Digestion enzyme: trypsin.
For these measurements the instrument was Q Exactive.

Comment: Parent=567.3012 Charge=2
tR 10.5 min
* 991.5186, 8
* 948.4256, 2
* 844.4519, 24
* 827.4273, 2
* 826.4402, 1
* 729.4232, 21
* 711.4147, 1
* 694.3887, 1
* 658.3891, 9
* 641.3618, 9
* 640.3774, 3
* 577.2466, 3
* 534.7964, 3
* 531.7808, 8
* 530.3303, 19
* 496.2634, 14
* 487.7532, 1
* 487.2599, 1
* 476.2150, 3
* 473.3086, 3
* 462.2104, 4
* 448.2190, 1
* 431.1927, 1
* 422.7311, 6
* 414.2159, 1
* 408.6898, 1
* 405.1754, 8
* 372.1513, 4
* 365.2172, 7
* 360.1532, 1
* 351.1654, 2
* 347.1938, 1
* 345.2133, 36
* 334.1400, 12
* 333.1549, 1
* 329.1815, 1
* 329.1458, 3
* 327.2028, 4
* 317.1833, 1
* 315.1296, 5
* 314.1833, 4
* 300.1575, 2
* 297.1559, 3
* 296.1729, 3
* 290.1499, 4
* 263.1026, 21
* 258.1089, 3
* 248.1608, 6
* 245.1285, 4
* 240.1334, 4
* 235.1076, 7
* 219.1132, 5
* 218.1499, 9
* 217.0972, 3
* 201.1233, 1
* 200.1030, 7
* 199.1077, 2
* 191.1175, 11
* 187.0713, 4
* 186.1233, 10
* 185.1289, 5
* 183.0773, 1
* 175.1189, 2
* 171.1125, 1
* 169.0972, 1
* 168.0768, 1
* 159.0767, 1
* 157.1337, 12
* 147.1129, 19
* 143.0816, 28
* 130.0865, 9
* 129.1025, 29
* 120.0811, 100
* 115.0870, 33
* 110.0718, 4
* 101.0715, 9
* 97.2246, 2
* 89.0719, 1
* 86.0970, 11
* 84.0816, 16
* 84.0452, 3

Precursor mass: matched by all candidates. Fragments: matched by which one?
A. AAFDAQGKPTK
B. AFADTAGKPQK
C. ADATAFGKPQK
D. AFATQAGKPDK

A, peptide AAFDAQGKPTK. Count the b and y ions that match: 17 for A, 9 for B, 4 for C and 6 for D.

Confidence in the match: secure
Assigned peaks: 84.0452 (immonium Q-NH3); 84.0816 (immonium K-NH3); 101.0715 (immonium Q); 115.0870 (a2); 120.0811 (immonium F); 129.1025 (y1-H2O); 130.0865 (y1-NH3); 143.0816 (b2); 147.1129 (y1); 159.0767 (int DA-CO); 171.1125 (int PT-CO); 186.1233 (int GK); 187.0713 (int DA); 191.1175 (int AF-CO); 199.1077 (int PT); 200.1030 (int AQ); 219.1132 (int AF); 235.1076 (int FD-CO); 248.1608 (y2); 263.1026 (int FD); 290.1499 (b3); 314.1833 (int QGK); 315.1296 (int DAQ); 327.2028 (y3-H2O); 334.1400 (int AFD); 345.2133 (y3); 365.2172 (y7++); 372.1513 (int DAQG); 405.1754 (b4); 414.2159 (y8-NH3++); 422.7311 (y8++); 448.2190 (a5); 473.3086 (y4); 476.2150 (b5); 487.2599 (y9-H2O++); 487.7532 (y9-NH3++); 496.2634 (y9++); 530.3303 (y5); 531.7808 (y10++); 640.3774 (y6-H2O); 641.3618 (y6-NH3); 658.3891 (y6); 711.4147 (y7-H2O); 729.4232 (y7); 826.4402 (y8-H2O); 827.4273 (y8-NH3); 844.4519 (y8); 991.5186 (y9)